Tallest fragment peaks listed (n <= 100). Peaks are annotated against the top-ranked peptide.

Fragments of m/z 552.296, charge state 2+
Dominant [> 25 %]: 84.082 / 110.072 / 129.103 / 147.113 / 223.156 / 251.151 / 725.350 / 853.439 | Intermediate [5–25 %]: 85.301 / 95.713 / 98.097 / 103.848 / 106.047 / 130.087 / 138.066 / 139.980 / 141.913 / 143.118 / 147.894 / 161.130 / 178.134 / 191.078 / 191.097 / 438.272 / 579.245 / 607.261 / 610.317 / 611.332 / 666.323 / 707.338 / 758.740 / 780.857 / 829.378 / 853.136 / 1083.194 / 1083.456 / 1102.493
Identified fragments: y1 147.113, y3 438.272, y5 610.317, y6 725.350, y7 853.439, b2 251.151, b6 666.323, b7 829.378, y1-H2O 129.103, y1-NH3 130.087, y6-H2O 707.338, a2 223.156, imm. K-NH3 84.082, imm. H 110.072
Putative peptide: HIKN[Deamidated]GDYKK (almost certain, 99%)
Theoretical neutral mass: 1102.5771 Da; Intensity explained: 74%; Cleavages seen: 6 of 8; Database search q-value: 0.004; Source protein: ABC transporter glutamine-binding protein GlnH (glnH3, A0ABY3Z228); Location: 271-279; Precursor neutral mass: 1102.577 Da; Order not fixed by the main ion series: H1-I2, G5-D6

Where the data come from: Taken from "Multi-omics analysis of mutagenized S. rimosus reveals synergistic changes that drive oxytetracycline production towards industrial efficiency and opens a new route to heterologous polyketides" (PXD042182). Sample from Streptomyces rimosus subsp. rimosus. Recorded for this sample: material: cells. Digestion enzyme: trypsin. For these measurements the instrument was Q Exactive HF. Where isotope peaks gave a fragment's charge, it was converted to its singly charged m/z.